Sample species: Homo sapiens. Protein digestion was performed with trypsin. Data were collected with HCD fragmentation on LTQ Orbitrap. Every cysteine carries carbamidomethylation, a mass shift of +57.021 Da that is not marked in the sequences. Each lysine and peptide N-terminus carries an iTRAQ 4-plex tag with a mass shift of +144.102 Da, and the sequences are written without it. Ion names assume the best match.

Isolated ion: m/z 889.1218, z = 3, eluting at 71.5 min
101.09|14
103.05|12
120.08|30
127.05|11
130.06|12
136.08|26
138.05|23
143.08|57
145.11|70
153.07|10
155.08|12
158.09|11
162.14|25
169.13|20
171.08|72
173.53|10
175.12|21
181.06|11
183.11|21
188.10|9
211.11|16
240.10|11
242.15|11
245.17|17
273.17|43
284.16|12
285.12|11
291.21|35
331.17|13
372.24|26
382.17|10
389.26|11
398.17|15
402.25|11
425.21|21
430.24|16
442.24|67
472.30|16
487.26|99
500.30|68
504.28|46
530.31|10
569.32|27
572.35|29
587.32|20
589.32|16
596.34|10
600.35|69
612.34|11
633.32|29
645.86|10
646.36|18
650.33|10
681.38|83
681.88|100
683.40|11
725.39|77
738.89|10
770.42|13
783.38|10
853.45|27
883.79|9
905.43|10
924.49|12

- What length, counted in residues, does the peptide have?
  It has 21 residues.

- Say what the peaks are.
  681.88  y11^2 13C
681.38  y11^2
145.11  whole tag
500.30  b3
504.28  y4
273.17  b1
572.35  internal DALK
633.32  y5
569.32  b4-H2O
372.24  b2
175.12  y1
587.32  b4
245.17  a1
589.32  y9^2
472.30  a3
158.09  y1-NH3
738.89  y12^2
645.86  y10^2
905.43  y8

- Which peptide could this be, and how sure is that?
  QVQSLTCEVDALKGTNESLER (confident, 99%)

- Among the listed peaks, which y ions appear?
  y1, y4, y5, y8, y9, y10, y11 and y12.

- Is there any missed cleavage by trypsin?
  After K13; 1 in total.

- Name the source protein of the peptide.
  Vimentin (VIM, P08670), residues 322 to 342.

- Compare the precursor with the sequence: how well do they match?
  That is an error of -7.4 ppm, since the calculated m/z is 889.1284.